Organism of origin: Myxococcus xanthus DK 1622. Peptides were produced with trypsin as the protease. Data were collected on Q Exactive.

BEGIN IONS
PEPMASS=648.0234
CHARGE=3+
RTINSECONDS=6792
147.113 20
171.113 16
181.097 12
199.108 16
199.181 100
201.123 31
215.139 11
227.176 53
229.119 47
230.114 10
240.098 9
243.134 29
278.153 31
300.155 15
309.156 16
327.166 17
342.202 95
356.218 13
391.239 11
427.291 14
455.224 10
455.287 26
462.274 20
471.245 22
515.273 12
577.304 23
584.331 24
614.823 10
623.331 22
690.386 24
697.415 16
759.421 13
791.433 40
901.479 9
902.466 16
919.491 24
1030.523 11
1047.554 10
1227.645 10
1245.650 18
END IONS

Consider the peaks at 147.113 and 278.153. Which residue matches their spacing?
The gap equals 131.040 and corresponds to methionine (M), which has a residue mass of 131.040.

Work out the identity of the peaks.
147.113 y1 +K
278.153 y2 +M
391.239 y3 +L
462.274 y4 +A
577.304 y5 +D
690.386 y6 +L
791.433 y7 +T
919.491 y8 +Q
1047.554 y9 +Q
1245.650 y11 +PT
623.331 y11^2+
227.176 b2 +LL
342.202 b3 +D
455.287 b4 +I
697.415 b6 +LE
901.479 y8-H2O
902.466 y8-NH3
1030.523 y9-NH3
515.273 y9-H2O^2+
1227.645 y11-H2O
614.823 y11-NH3^2+
199.181 a2
427.291 a4
171.113 internal PT-CO
181.097 internal PT-H2O
199.108 internal PT
201.123 internal LD-CO
215.139 internal TL
229.119 internal LD
230.114 internal TQ
243.134 internal LE
300.155 internal LDA
309.156 internal PTQ-H2O
327.166 internal PTQ
356.218 internal ILE
455.224 internal PTQQ
471.245 internal DILE

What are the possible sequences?
LLDILEPTQQTLDALMK
Match confidence: 99%

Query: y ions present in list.
y1, y2, y3, y4, y5, y6, y7, y8, y9 and y11.

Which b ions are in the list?
b2, b3, b4 and b6.

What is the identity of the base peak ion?
m/z: 199.181 | Ion: a2 | Description: the first 2 residues (LL), charge 1+, minus CO

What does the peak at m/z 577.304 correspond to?
The ion y5 accounts for m/z 577.304: the last 5 residues (DALMK), charge 1+.